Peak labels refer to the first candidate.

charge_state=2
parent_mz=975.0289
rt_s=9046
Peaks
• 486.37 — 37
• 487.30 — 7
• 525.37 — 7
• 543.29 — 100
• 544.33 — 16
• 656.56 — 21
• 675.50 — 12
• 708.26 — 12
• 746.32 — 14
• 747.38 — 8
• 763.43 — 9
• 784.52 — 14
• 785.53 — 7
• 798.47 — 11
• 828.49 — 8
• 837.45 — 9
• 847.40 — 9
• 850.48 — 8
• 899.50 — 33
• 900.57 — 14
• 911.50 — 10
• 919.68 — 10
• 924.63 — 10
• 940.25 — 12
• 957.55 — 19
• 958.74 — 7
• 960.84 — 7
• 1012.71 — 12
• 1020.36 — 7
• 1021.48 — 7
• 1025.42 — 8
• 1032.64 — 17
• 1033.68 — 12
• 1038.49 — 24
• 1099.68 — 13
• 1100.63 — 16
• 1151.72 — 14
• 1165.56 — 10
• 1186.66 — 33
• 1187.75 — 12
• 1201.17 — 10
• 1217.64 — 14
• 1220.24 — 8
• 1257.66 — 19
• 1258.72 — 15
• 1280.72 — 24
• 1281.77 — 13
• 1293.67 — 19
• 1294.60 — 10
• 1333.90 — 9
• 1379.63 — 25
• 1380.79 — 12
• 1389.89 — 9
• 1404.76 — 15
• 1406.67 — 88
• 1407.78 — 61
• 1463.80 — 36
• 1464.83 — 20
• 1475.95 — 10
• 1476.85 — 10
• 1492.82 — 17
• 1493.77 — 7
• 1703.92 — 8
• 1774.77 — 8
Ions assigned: y4 486.37; y4 isotope 487.30; y5-H2O 525.37; y5 543.29; y5 isotope 544.33; y6 656.56; b7 763.43; y7 784.52; y7 isotope 785.53; b8 850.48; y8 899.50; y8 isotope 900.57; y9 1012.71; b10-H2O 1032.64; b10-H2O isotope 1033.68; y10 1099.68; b11 1165.56; y11 1186.66; y11 isotope 1187.75; y12 1257.66; y12 isotope 1258.72; b12 1293.67; b12 isotope 1294.60; y13 1404.76; b13 1406.67; b13 isotope 1407.78; b14 1463.80; b14 isotope 1464.83; y14 1475.95; y14 isotope 1476.85; b17 1774.77
Sequence: (cam)-FGLVAFASSLDQIGPLTR - likely
Neutral mass: 1948.043 Da

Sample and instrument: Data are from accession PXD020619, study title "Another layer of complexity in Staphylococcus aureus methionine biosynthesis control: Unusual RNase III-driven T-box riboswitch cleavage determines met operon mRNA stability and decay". Source species: Staphylococcus aureus subsp. aureus str. Newman. Sample conditions: strain: Newman; material: cells; medium: chemically defined medium without methionine; treatment: methionine addition after methionine deprivation; dose: 10 mM methionine; time: 240 min after methionine addition; method: Orbitrap Elite, label-free. The protease used was trypsin. Fragmentation mode: CID. The fragment scans are low resolution (about ±0.5 m/z).